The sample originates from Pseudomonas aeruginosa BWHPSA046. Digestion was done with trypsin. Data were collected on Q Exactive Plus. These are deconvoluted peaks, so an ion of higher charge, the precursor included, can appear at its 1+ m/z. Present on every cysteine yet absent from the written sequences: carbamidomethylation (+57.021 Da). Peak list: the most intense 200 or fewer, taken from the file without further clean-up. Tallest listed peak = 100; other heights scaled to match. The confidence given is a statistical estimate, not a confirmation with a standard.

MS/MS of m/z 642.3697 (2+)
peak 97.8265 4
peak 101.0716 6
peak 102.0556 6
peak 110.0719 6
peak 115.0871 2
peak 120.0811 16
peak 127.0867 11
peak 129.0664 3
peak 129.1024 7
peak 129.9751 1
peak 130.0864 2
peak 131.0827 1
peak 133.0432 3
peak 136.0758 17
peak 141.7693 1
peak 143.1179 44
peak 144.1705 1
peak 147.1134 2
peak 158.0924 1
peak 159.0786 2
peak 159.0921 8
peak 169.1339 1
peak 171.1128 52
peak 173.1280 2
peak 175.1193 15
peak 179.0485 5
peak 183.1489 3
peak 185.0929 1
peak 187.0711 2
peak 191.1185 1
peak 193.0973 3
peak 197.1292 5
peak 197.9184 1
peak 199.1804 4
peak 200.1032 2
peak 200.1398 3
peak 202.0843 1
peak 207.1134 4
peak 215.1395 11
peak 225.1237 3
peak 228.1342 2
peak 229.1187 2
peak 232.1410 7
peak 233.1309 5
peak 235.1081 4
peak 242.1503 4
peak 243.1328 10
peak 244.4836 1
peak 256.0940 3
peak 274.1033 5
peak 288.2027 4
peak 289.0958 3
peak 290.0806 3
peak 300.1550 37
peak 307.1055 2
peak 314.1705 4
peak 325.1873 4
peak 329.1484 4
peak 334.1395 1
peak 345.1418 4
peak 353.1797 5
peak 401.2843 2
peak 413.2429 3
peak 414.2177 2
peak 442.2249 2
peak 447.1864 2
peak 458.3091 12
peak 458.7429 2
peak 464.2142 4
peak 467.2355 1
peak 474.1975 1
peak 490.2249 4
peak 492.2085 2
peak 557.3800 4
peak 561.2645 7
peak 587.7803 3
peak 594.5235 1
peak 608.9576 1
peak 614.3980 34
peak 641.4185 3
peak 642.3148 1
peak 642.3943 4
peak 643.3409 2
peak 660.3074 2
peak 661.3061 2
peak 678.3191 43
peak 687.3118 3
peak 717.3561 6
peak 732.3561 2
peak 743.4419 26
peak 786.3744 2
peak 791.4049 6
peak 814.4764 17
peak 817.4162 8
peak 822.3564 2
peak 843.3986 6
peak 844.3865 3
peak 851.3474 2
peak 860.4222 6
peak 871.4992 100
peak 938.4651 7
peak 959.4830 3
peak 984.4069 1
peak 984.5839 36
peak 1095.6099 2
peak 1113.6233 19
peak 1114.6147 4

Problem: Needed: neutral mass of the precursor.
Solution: 1282.725 Da, calculated as (m/z − 1.00728) × 2.

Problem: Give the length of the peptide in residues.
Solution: Number of residues: 13.

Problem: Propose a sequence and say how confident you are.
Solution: AVELGAEGVGLLR [99%]

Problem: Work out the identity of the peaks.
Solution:
y(9) 871.4992
b(2) 171.1128
a(2) 143.1179
b(3) 300.1550
y(10) 984.5839
y(6) 614.3980
y(7) 743.4419
y(11) 1113.6233
y(8) 814.4764
y(1) 175.1193
y(4) 458.3091
int(EL-CO) 215.1395
int(EL) 243.1328
int(GA-CO) 101.0716
imm E 102.0556
y(2) 288.2027
int(LGA) 242.1503
y(5) 557.3800
int(GA) 129.0664
b(4) 413.2429
int(EL-H2O) 225.1237
y(11)-H2O 1095.6099
int(VE) 229.1187
int(EG) 187.0711
y(3) 401.2843
y(1)-NH3 158.0924

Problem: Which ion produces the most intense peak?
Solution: You are looking at y(9) at m/z 871.4992, which corresponds to the last 9 residues (GAEGVGLLR), charge 1+.

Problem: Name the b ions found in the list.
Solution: b2, b3 and b4.

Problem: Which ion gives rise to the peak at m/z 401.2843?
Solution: That peak, m/z 401.2843, is y(3): the last 3 residues (LLR), charge 1+.